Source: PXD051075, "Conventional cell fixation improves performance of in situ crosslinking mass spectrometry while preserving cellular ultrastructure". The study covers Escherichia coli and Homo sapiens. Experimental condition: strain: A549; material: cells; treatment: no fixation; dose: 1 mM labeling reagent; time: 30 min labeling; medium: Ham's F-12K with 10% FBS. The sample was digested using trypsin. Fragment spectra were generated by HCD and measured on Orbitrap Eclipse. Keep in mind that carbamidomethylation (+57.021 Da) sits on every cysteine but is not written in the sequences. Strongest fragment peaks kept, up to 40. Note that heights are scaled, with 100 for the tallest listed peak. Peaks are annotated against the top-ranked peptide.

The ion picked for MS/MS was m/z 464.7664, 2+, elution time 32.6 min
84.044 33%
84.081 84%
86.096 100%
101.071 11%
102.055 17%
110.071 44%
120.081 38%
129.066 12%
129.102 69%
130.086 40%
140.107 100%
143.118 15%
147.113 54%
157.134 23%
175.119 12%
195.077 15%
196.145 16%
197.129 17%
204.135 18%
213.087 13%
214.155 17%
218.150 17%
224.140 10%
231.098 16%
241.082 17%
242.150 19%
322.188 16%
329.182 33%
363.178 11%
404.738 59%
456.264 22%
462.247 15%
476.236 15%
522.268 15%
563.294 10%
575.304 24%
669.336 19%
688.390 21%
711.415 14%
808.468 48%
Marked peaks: 147.113 -> y1, 322.188 -> b2, 522.268 -> b4, 669.336 -> b5, 129.102 -> y1-H2O, 130.086 -> y1-NH3, 84.044 -> imm(E-H2O), 84.081 -> imm(K-NH3), 86.096 -> imm(L/I), 102.055 -> imm(E), 110.071 -> imm(H), 120.081 -> imm(F)
Match: HK[Propionyl]EAFLK
Probability: 85%
Could also be: none
Share of listed intensity explained: 46%
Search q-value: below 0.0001
Protein: Dihydrolipoyllysine-residue succinyltransferase component of 2-oxoglutarate dehydrogenase complex, mitochondrial (DLST, P36957)
Position in protein: 266-272
Taxon: Homo sapiens
Neutral mass: 927.518 Da
Residues the ladder does not order: H1-K2, E3-A4